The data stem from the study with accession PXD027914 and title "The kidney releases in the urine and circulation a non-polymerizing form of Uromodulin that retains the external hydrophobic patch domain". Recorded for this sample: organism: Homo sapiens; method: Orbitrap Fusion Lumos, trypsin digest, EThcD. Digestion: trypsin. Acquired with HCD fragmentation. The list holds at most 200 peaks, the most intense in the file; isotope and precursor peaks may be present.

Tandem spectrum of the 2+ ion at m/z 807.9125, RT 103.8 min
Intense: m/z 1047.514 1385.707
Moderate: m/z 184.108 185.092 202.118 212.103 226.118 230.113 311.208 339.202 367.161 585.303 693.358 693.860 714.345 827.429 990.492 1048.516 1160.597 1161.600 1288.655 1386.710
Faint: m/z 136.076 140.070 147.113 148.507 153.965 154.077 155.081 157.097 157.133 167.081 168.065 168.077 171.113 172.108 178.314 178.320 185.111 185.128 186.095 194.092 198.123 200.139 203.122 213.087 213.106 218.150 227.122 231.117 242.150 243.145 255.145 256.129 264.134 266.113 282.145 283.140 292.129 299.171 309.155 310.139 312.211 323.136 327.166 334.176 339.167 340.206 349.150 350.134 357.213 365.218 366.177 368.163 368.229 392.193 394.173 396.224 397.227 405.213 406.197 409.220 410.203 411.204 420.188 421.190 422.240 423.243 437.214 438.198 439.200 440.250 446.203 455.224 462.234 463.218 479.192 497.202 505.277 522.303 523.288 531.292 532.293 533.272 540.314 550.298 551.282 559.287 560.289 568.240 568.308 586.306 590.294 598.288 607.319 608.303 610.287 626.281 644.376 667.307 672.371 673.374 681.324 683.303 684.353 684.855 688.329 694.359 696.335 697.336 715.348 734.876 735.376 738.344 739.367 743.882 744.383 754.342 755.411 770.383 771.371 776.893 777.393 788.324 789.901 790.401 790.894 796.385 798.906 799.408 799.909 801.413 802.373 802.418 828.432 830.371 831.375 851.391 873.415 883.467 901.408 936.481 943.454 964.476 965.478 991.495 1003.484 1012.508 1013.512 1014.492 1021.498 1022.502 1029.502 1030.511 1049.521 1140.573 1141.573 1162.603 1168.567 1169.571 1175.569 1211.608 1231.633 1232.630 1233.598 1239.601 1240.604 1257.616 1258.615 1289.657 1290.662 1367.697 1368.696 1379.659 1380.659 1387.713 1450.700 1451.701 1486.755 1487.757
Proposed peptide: QTPGAIGYIEYGFAK
Chance of being right: 0.99
Calculated mass: 1613.8090 Da; Share of listed intensity explained: 80%; Bond coverage: 14 of 14; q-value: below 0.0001; Neutral mass: 1613.810 Da; Order not shown by the fragments: none
Ions assigned: 136.076 Imm-Y; 147.113 y1; 155.081 int. PG; 157.133 int. AI-CO; 171.113 int. IG; 185.128 int. AI; 200.139 y2-H2O; 202.118 a2; 203.122 a2 iso1; 212.103 b2-H2O; 213.087 b2-NH3; 213.106 b2-H2O iso1; 218.150 y2; 226.118 int. PGA; 227.122 int. PGA iso1; 230.113 b2; 231.117 b2 iso1; 242.150 int. GAI; 256.129 int. TPG; 299.171 a3; 309.155 b3-H2O; 310.139 b3-NH3; 327.166 b3; 334.176 int. IGY; 339.202 int. PGAI; 340.206 int. PGAI iso1; 350.134 int. EYG; 365.218 y3; 366.177 b4-H2O; 367.161 b4-NH3; 368.163 int. YGF; 396.224 int. PGAIG; 397.227 int. PGAIG iso1; 405.213 y4-NH3; 406.197 int. YIE; 422.240 y4; 423.243 y4 iso1; 437.214 b5-H2O; 438.198 b5-NH3; 439.200 int. YGFA; 455.224 b5; 463.218 int. GYIE; 497.202 int. EYGF; 540.314 a6; 550.298 b6-H2O; 551.282 b6-NH3; 559.287 int. PGAIGY; 560.289 int. PGAIGY iso1; 568.308 b6; 585.303 y5; 586.306 y5 iso1; 607.319 b7-H2O; 608.303 b7-NH3; 684.353 y13-H2O^2; 684.855 y13-H2O^2 iso1; 693.358 y13^2; 693.860 y13^2 iso1; 694.359 y13^2 iso2; 696.335 y6-H2O; 697.336 y6-H2O iso1; 714.345 y6; 715.348 y6 iso1; 734.876 y14-H2O^2; 735.376 y14-H2O^2 iso1; 743.882 y14^2; 744.383 y14^2 iso1; 770.383 b8-H2O; 771.371 b8-NH3; 798.906 precursor-H2O^2; 799.408 precursor-H2O^2 iso1; 799.909 precursor-H2O^2 iso2; 827.429 y7; 828.432 y7 iso1; 883.467 b9-H2O; 990.492 y8; 991.495 y8 iso1; 1012.508 b10-H2O; 1013.512 b10-H2O iso1; 1029.502 y9-H2O; 1030.511 y9-H2O iso1; 1047.514 y9; 1048.516 y9 iso1; 1049.521 y9 iso2; 1160.597 y10; 1161.600 y10 iso1; 1162.603 y10 iso2; 1175.569 b11-H2O; 1231.633 y11; 1232.630 y11 iso1; 1288.655 y12; 1289.657 y12 iso1; 1290.662 y12 iso2; 1367.697 y13-H2O; 1368.696 y13-H2O iso1; 1379.659 b13-H2O; 1380.659 b13-H2O iso1; 1385.707 y13; 1386.710 y13 iso1; 1387.713 y13 iso2; 1450.700 b14-H2O; 1451.701 b14-H2O iso1; 1486.755 y14; 1487.757 y14 iso1